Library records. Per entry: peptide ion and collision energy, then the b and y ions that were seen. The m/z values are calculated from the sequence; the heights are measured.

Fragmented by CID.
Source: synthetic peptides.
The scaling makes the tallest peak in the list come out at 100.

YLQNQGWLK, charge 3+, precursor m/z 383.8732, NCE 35
- m=890.4155 h=7.04 "b7"
- m=873.4577 h=0.30 "y7"
- m=704.3362 h=7.50 "b6"
- m=647.3148 h=0.97 "b5"
- m=631.3562 h=0.18 "y5"
- m=519.2562 h=34.47 "b4"
- m=503.2976 h=2.93 "y4"
- m=493.7745 h=3.43 "y8^2"
- m=446.2762 h=100.00 "y3"
- m=437.2325 h=1.68 "y7^2"
- m=373.2032 h=10.35 "y6^2"
- m=316.1818 h=0.80 "y5^2"
- m=277.1547 h=0.36 "b2"
- m=260.1969 h=9.69 "y2"
- m=252.1525 h=5.58 "y4^2"
- m=223.6417 h=8.16 "y3^2"
- m=147.1128 h=8.64 "y1"

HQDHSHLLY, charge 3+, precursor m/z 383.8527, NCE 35
- m=855.3856 h=0.25 "b7"
- m=742.3016 h=0.56 "b6"
- m=632.3402 h=0.54 "y5"
- m=605.2427 h=0.30 "b5"
- m=545.3082 h=0.05 "y4"
- m=518.2106 h=0.28 "b4"
- m=506.7460 h=0.25 "y8^2"
- m=484.7385 h=100.00 "b8^2"
- m=442.7167 h=0.18 "y7^2"
- m=428.1964 h=48.00 "b7^2"
- m=408.2493 h=0.28 "y3"
- m=371.6544 h=8.60 "b6^2"
- m=316.6738 h=0.03 "y5^2"
- m=303.1250 h=0.14 "b5^2"
- m=295.1652 h=4.72 "y2"
- m=266.1248 h=0.33 "b2"
- m=259.6089 h=0.76 "b4^2"
- m=182.0812 h=29.71 "y1"

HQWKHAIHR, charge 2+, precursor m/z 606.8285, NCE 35
- m=1075.5908 h=2.52 "y8"
- m=1038.5381 h=33.74 "b8"
- m=947.5322 h=100.00 "y7"
- m=901.4791 h=1.44 "b7"
- m=788.3951 h=5.72 "b6"
- m=761.4529 h=2.61 "y6"
- m=717.3580 h=6.63 "b5"
- m=633.3580 h=9.50 "y5"
- m=580.2991 h=71.63 "b4"
- m=538.2991 h=15.80 "y8^2"
- m=496.2990 h=5.73 "y4"
- m=474.2697 h=13.07 "y7^2"
- m=452.2041 h=5.97 "b3"
- m=451.2432 h=24.04 "b7^2"
- m=425.2619 h=12.95 "y3"
- m=381.2301 h=7.88 "y6^2"
- m=359.1826 h=17.88 "b5^2"
- m=317.1826 h=5.32 "y5^2"
- m=312.1779 h=4.92 "y2"
- m=266.1248 h=57.52 "b2"
- m=175.1190 h=15.23 "y1"

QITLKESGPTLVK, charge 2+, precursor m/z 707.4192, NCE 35
- m=1285.7726 h=7.79 "y12"
- m=1267.7256 h=18.09 "b12"
- m=1172.6885 h=61.43 "y11"
- m=1168.6572 h=12.98 "b11"
- m=1071.6409 h=25.49 "y10"
- m=1055.5731 h=4.40 "b10"
- m=958.5568 h=68.60 "y9"
- m=954.5255 h=2.22 "b9"
- m=857.4727 h=4.43 "b8"
- m=830.4618 h=100.00 "y8"
- m=800.4512 h=9.20 "b7"
- m=713.4192 h=7.60 "b6"
- m=701.4192 h=41.80 "y7"
- m=643.3900 h=80.08 "y12^2"
- m=634.3665 h=18.51 "b12^2"
- m=614.3872 h=45.51 "y6"
- m=586.8479 h=60.94 "y11^2"
- m=584.8323 h=12.07 "b11^2"
- m=584.3766 h=12.07 "b5"
- m=557.3657 h=25.37 "y5"
- m=536.3240 h=11.79 "y10^2"
- m=528.2902 h=10.65 "b10^2"
- m=479.7820 h=16.69 "y9^2"
- m=477.7664 h=4.95 "b9^2"
- m=460.3130 h=3.33 "y4"
- m=456.2816 h=11.18 "b4"
- m=429.2400 h=4.96 "b8^2"
- m=359.2653 h=6.97 "y3"
- m=357.2133 h=0.94 "b6^2"
- m=351.2133 h=2.22 "y7^2"
- m=343.1976 h=15.47 "b3"
- m=246.1812 h=13.92 "y2"
- m=242.1499 h=8.41 "b2"

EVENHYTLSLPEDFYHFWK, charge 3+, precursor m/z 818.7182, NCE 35
- m=1682.8213 h=0.16 "y13"
- m=1674.7646 h=0.18 "b14"
- m=1527.6962 h=0.97 "b13"
- m=1468.6896 h=1.02 "y11"
- m=1381.6576 h=0.83 "y10"
- m=1283.6266 h=0.67 "b11"
- m=1268.5735 h=47.29 "y9"
- m=1186.5739 h=10.09 "b10"
- m=1171.5208 h=5.98 "y8"
- m=1073.4899 h=19.20 "b9"
- m=1061.4812 h=7.15 "b17^2"
- m=1048.9968 h=3.19 "y16^2"
- m=1042.4781 h=9.71 "y7"
- m=991.9754 h=5.02 "y15^2"
- m=987.9471 h=4.66 "b16^2"
- m=986.4578 h=4.35 "b8"
- m=927.4512 h=7.43 "y6"
- m=923.4460 h=10.10 "y14^2"
- m=873.3737 h=1.00 "b7"
- m=841.9143 h=4.02 "y13^2"
- m=791.3904 h=10.39 "y12^2"
- m=780.3828 h=11.01 "y5"
- m=772.3260 h=6.21 "b6"
- m=764.3517 h=3.53 "b13^2"
- m=734.8484 h=8.47 "y11^2"
- m=691.3324 h=6.68 "y10^2"
- m=642.3170 h=3.00 "b11^2"
- m=634.7904 h=100.00 "y9^2"
- m=617.3195 h=9.82 "y4"
- m=609.2627 h=1.42 "b5"
- m=586.2640 h=3.59 "y8^2"
- m=537.2485 h=0.99 "b9^2"
- m=493.7325 h=1.10 "b8^2"
- m=480.2605 h=5.67 "y3"
- m=472.2038 h=0.15 "b4"
- m=464.2292 h=3.24 "y6^2"
- m=437.1905 h=0.48 "b7^2"
- m=358.1609 h=3.57 "b3"
- m=333.1921 h=4.35 "y2"

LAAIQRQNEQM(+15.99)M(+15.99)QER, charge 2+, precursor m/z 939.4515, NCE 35
- m=1703.7839 h=29.91 "b14"
- m=1622.7373 h=4.23 "y12"
- m=1574.7413 h=1.83 "b13"
- m=1299.6473 h=9.08 "b11"
- m=1225.4937 h=6.71 "y9"
- m=1152.6119 h=5.75 "b10"
- m=1097.4351 h=11.61 "y8"
- m=1024.5535 h=100.00 "b9"
- m=983.3921 h=4.94 "y7"
- m=895.5108 h=55.91 "b8"
- m=882.9094 h=14.76 "y14^2"
- m=854.3495 h=46.39 "y6"
- m=847.3909 h=14.29 "y13^2"
- m=781.4679 h=19.95 "b7"
- m=755.3303 h=2.02 "y11^2"
- m=726.2909 h=9.00 "y5"
- m=723.8450 h=8.37 "b12^2"
- m=691.3010 h=4.61 "y10^2"
- m=653.4093 h=11.77 "b6"
- m=650.3273 h=0.90 "b11^2"
- m=579.2555 h=4.37 "y4"
- m=512.7803 h=1.27 "b9^2"
- m=432.2201 h=9.92 "y3"
- m=369.2496 h=5.23 "b4"
- m=304.1616 h=1.25 "y2"